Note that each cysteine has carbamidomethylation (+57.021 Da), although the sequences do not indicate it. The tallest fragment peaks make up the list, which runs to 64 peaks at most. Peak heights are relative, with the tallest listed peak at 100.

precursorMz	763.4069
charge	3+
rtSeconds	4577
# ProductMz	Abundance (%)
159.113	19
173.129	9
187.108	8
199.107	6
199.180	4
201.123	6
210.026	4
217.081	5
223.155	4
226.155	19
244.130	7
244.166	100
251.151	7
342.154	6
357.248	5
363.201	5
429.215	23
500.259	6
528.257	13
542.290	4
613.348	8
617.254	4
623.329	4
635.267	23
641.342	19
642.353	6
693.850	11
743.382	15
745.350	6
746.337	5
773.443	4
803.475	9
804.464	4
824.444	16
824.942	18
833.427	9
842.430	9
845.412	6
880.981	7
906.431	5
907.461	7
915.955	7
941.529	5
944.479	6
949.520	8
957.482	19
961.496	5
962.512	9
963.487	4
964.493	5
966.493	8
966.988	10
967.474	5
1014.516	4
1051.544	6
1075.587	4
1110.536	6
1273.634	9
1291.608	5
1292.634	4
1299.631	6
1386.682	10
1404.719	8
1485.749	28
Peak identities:
- y2, 244.166
- b13, 1485.749
- a2, 159.113
- b6, 641.342
- b17-H2O++, 957.482
- y2-H2O, 226.155
- y14++ isotope, 824.942
- y14++, 824.444
- b13++, 743.382
- b5, 528.257
- b12++, 693.850
- b12, 1386.682
- b17++ isotope, 966.988
- b15++, 842.430
- y7, 803.475
- b15-H2O++, 833.427
- b2, 187.108
- a6, 613.348
- y16++, 949.520
- b17++, 966.493
- int. HL, 251.151
- y15++, 880.981
- b3, 244.130
- b16-NH3++, 907.461
- b16++, 915.955
- int. GFH, 342.154
- a5, 500.259
- y18++, 1051.544
- int. PT, 199.107
- y3, 357.248
- b9-NH3, 964.493
- b6-H2O, 623.329
- int. HL-CO, 223.155
- b18-NH3++, 1014.516
Leading candidate: SVGFHLPSREFQ(deam)VPTFTIPK
P(correct): 90%
Also possible: none found
Monoisotopic mass: 2287.2001 Da | Bonds covered: 11 of 19 | Protein: Apolipoprotein B-100 (APOB, P04114) | Protein positions: 1325-1344 | Observed mass: 2287.199 Da | Order not fixed by the main ion series: S1-V2, P7-Q12, P14-T15, P19-K20

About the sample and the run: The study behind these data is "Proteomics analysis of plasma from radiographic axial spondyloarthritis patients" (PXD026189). The specimen is from Homo sapiens. Experimental condition: material: depleted plasma; treatment: adalimumab; clinical group: axial spondyloarthritis, non-responder. Protease for the digest: trypsin. Data were collected on Q Exactive HF.